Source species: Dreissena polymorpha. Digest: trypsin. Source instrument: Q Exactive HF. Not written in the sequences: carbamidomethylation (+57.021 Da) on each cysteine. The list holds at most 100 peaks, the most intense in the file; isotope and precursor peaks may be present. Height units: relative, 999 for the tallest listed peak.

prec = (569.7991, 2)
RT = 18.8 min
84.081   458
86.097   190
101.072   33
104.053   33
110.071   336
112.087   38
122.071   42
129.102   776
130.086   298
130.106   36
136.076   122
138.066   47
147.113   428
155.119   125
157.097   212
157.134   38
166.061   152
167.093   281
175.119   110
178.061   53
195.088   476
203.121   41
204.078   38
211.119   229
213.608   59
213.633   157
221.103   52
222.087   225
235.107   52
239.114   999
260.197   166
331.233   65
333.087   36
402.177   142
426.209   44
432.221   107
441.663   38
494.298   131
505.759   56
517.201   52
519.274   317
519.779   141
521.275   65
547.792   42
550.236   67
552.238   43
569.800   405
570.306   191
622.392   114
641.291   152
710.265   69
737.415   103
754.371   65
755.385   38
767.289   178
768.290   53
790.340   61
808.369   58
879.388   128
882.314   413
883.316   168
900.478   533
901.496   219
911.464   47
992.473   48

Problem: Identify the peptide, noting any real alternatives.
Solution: THYDKYALK, firm

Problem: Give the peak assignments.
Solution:
84.081,Imm-K-NH3
86.097,Imm-L/I
110.071,Imm-H
129.102,y1-H2O
130.086,y1-NH3
130.106,y1-H2O+i
136.076,Imm-Y
147.113,y1
211.119,a2
221.103,b2-H2O
235.107,int(YA)
239.114,b2
260.197,y2
331.233,y3
402.177,b3
494.298,y4
517.201,b4
519.274,y8²⁺
519.779,y8²⁺+i
569.800,precursor²⁺
570.306,precursor²⁺+i
622.392,y5
737.415,y6
790.340,b6-H2O
808.369,b6
879.388,b7
900.478,y7
992.473,b8

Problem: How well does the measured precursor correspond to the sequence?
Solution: The error is +1.6 ppm, given a calculated m/z of 569.7982.

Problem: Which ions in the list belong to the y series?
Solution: y1, y2, y3, y4, y5, y6, y7 and y8.

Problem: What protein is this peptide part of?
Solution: ATP synthase subunit d, mitochondrial (DPMN_025155, A0A9D4LQS5), residues 33 to 41.